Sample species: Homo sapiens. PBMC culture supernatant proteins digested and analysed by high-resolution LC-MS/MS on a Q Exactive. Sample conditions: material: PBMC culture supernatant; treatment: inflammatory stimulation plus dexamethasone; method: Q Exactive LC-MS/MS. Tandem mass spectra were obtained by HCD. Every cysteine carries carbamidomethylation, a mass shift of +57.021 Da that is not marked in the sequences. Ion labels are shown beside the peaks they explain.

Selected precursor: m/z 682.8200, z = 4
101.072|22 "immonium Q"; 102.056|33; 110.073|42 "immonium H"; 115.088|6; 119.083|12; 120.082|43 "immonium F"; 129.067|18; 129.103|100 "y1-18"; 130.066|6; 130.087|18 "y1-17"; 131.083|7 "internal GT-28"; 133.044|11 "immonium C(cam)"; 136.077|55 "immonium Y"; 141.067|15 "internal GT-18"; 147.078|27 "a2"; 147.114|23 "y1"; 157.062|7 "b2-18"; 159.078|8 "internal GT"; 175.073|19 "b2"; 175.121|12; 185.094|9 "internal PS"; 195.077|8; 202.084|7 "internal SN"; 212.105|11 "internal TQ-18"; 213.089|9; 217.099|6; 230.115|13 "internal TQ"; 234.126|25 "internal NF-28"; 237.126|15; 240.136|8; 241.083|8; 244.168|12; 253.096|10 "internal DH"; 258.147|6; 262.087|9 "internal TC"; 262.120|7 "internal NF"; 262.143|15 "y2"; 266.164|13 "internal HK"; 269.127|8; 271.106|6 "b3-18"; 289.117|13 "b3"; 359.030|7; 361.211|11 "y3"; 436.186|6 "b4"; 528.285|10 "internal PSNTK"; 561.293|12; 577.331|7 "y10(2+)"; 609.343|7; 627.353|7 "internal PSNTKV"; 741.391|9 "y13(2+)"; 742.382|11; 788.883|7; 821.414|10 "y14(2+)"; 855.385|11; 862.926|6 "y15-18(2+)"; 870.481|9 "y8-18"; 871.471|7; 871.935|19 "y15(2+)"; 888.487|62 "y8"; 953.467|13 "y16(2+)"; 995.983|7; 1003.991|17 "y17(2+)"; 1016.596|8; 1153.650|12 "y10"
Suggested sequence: SSNFGTQTYTCNVDHKPSNTKVDK [almost certain, 99%]
PTMs: only the fixed ones
Calculated monoisotopic mass: 2727.2559 Da
Precursor mass error: -1.8 ppm
Share of listed intensity explained: 75%
Observed mass: 2727.251 Da
Stretches of unproven order: G5-Q7, N12-D14, H15-K16, P17-K21